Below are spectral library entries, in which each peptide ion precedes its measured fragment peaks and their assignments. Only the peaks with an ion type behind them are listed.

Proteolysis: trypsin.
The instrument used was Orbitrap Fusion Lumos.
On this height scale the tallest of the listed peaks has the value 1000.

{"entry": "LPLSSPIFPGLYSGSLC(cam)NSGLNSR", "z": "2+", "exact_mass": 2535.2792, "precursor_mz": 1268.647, "peakList": [[155.081, 26, "internal-PG"], [175.119, 30, "y1"], [183.149, 268, "a2"], [211.144, 350, "b2"], [254.113, 25, "internal-SSP-H2O"], [262.151, 21, "y2"], [268.165, 40, "internal-PGL"], [272.124, 18, "internal-SSP"], [280.165, 103, "internal-PLS-H2O"], [298.175, 154, "internal-PLS"], [302.149, 19, "internal-FPG"], [306.218, 38, "b3-H2O"], [324.227, 85, "b3"], [358.212, 117, "internal-PIF"], [376.195, 19, "y3"], [385.207, 131, "internal-PLSS"], [393.246, 29, "b4-H2O"], [411.259, 57, "b4"], [431.231, 29, "internal-PGLY"], [445.243, 43, "internal-SPIF"], [470.295, 81, "a5"], [480.280, 131, "b5-H2O"], [498.289, 88, "b5"], [546.299, 41, "y5"], [567.349, 50, "a6"], [577.332, 43, "b6-H2O"], [595.345, 75, "b6"], [633.331, 56, "y6"], [680.430, 53, "a7"], [708.427, 47, "b7"], [747.374, 51, "y7"], [827.507, 34, "a8"], [837.487, 23, "b8-H2O"], [855.497, 36, "b8"], [907.403, 65, "y8"], [1164.546, 66, "y11"], [1251.574, 219, "y12"], [1414.633, 192, "y13"], [1584.734, 90, "y15"], [1664.770, 93, "y16-NH3"], [1681.791, 1000, "y16"], [1828.872, 59, "y17"]]}
How sure: 0.99

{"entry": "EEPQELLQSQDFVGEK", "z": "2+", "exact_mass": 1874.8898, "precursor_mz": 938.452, "peakList": [[102.055, 40, "a1"], [129.102, 124, "y1-H2O"], [130.086, 91, "y1-NH3"], [147.113, 168, "y1"], [198.123, 135, "internal-PQ-CO"], [226.118, 820, "internal-PQ"], [231.097, 75, "a2"], [241.081, 77, "b2-H2O"], [242.148, 41, "internal-LQ"], [258.108, 127, "internal-QE"], [258.143, 51, "y2-H2O"], [259.092, 89, "b2"], [331.124, 86, "internal-SQD"], [333.176, 469, "y3"], [337.151, 69, "internal-EPQ-H2O"], [338.134, 98, "b3-H2O"], [355.161, 1000, "internal-EPQ"], [371.190, 107, "internal-QEL"], [432.243, 199, "y4"], [459.180, 53, "internal-QSQD"], [466.192, 105, "b4-H2O"], [468.244, 432, "internal-PQEL"], [478.191, 62, "internal-SQDF"], [579.313, 292, "y5"], [581.326, 91, "internal-PQELL"], [613.243, 40, "b5"], [694.339, 143, "y6"], [709.387, 51, "internal-PQELLQ"], [726.333, 54, "b6"], [800.893, 57, "y14-NH3^2+"], [805.372, 46, "y7-NH3"], [822.392, 94, "y7"], [909.431, 550, "y8"], [1019.484, 113, "y9-H2O"], [1020.461, 309, "y9-NH3"], [1037.491, 257, "y9"], [1150.573, 417, "y10"], [1263.666, 192, "y11"], [1392.700, 175, "y12"], [1617.804, 151, "y14"]]}
How sure: 0.99

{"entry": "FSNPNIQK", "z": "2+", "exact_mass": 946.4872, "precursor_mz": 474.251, "peakList": [[101.071, 24, "imm. Q"], [120.081, 1000, "imm. F"], [129.102, 166, "y1-H2O"], [130.086, 59, "y1-NH3"], [147.112, 107, "y1"], [202.082, 31, "internal-SN"], [207.112, 262, "a2"], [212.103, 141, "internal-NP"], [217.097, 36, "b2-H2O"], [235.108, 72, "b2"], [257.162, 37, "y2-H2O"], [258.145, 105, "y2-NH3"], [275.170, 67, "y2"], [300.179, 61, "y5^2+"], [325.188, 75, "internal-PNI"], [388.256, 58, "y3"], [439.229, 55, "internal-NPNI"], [453.247, 74, "internal-PNIQ"], [502.299, 56, "y4"], [599.352, 442, "y5"], [713.393, 116, "y6"], [800.424, 143, "y7"]]}
How sure: 0.99

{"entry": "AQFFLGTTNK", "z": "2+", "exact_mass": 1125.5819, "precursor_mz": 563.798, "peakList": [[120.081, 92, "imm. F"], [129.102, 92, "y1-H2O"], [130.086, 29, "y1-NH3"], [147.113, 55, "y1"], [172.108, 36, "a2"], [183.076, 328, "b2-NH3"], [200.103, 663, "b2"], [244.128, 22, "y2-NH3"], [261.156, 88, "y2"], [267.149, 77, "internal-FF-CO"], [295.144, 75, "internal-FF"], [330.142, 70, "b3-NH3"], [347.170, 182, "b3"], [362.203, 103, "y3"], [408.227, 24, "internal-FFL"], [463.251, 83, "y4"], [465.247, 28, "internal-FFLG"], [502.262, 68, "y5-H2O"], [519.273, 112, "y9-H2O^2+"], [520.272, 409, "y5"], [615.345, 27, "y6-H2O"], [616.326, 26, "y6-NH3"], [633.356, 389, "y6"], [762.417, 34, "y7-H2O"], [780.424, 437, "y7"], [909.480, 72, "y8-H2O"], [910.470, 24, "y8-NH3"], [927.492, 1000, "y8"], [1038.523, 107, "y9-NH3"]]}
How sure: 0.99

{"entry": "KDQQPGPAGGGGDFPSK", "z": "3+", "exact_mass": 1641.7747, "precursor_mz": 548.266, "peakList": [[129.102, 99, "y1-H2O"], [147.113, 99, "y1"], [331.197, 480, "y3"], [478.265, 271, "y4"], [483.220, 172, "b4-NH3"], [500.245, 364, "b4"], [637.296, 160, "b6-NH3"], [650.312, 127, "y6"], [654.320, 1000, "b6"], [707.335, 194, "y7"], [764.357, 214, "y8"], [821.380, 869, "y9"], [892.416, 242, "y10"], [989.467, 399, "y11"], [1143.541, 172, "y13"]]}
How sure: 0.99

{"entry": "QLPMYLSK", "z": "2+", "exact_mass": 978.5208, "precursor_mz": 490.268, "peakList": [[129.102, 75, "y1-H2O"], [130.086, 35, "y1-NH3"], [136.076, 79, "imm. Y"], [147.113, 79, "y1"], [214.155, 423, "a2"], [216.134, 46, "y2-H2O"], [224.139, 137, "b2-H2O"], [234.144, 165, "y2"], [242.150, 59, "b2"], [322.177, 48, "b3-NH3"], [347.228, 127, "y3"], [392.163, 323, "internal-PMY"], [505.246, 95, "internal-LPMY"], [510.291, 228, "y4"], [592.281, 39, "internal-PMYLS"], [615.294, 42, "b5-H2O"], [641.332, 195, "y5"], [738.384, 1000, "y6"]]}
How sure: 0.99